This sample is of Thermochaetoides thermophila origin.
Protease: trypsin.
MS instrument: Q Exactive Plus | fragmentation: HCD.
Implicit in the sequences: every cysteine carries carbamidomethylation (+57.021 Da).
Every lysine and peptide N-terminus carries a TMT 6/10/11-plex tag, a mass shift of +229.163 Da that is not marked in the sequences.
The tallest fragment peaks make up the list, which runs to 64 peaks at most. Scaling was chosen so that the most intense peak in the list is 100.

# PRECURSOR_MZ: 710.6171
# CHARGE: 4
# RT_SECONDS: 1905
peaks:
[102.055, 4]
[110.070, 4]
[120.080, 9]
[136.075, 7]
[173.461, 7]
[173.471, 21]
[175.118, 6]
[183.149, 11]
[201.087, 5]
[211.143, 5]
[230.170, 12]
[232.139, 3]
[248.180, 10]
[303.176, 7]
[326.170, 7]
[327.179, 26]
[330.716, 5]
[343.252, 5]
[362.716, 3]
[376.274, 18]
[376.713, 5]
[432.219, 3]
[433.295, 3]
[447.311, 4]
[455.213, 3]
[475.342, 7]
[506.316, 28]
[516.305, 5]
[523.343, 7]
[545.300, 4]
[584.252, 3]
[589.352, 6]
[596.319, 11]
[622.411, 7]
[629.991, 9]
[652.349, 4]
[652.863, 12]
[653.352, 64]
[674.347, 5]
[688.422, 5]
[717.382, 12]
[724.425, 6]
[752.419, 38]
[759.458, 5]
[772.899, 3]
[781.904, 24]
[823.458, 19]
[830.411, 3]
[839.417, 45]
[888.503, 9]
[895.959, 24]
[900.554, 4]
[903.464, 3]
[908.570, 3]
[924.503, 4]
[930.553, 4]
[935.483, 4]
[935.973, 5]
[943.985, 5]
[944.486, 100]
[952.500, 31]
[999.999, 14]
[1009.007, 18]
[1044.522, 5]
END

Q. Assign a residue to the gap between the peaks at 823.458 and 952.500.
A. Difference 129.042, in line with glutamate (E) (residue mass 129.043).

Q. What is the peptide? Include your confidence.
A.
1. LYM[+15.9949]VAEPLDEELCKEIEAGR (confidence 99%)

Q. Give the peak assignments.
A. 102.055 [imm. E], 136.075 [imm. Y], 175.118 [y1], 183.149 [int(PL-CO)], 201.087 [int(AE)], 211.143 [int(PL)], 230.170 [whole tag], 232.139 [y2], 303.176 [y3], 326.170 [int(PLD)], 343.252 [b1], 432.219 [y4], 455.213 [int(EPLD)], 506.316 [b2], 516.305 [y7²⁺], 545.300 [y5], 584.252 [int(PLDEE)], 589.352 [b3-CH4SO], 596.319 [y8²⁺], 629.991 [y14³⁺], 652.863 [y9²⁺], 653.352 [b3], 674.347 [y6], 688.422 [b4-CH4SO], 717.382 [y10²⁺], 724.425 [a4], 752.419 [b4], 759.458 [b5-CH4SO], 772.899 [y11-H2O²⁺], 781.904 [y11²⁺], 823.458 [b5], 830.411 [y12-H2O²⁺], 839.417 [y12²⁺], 888.503 [b6-CH4SO], 895.959 [y13²⁺], 924.503 [a6], 935.483 [y14-H2O²⁺], 935.973 [y14-NH3²⁺], 944.486 [y14²⁺], 952.500 [b6], 999.999 [y15-H2O²⁺], 1009.007 [y15²⁺], 1044.522 [y16²⁺]

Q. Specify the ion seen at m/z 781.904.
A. It is y11²⁺ at m/z 781.904: the last 11 residues (EELCKEIEAGR), charge 2+.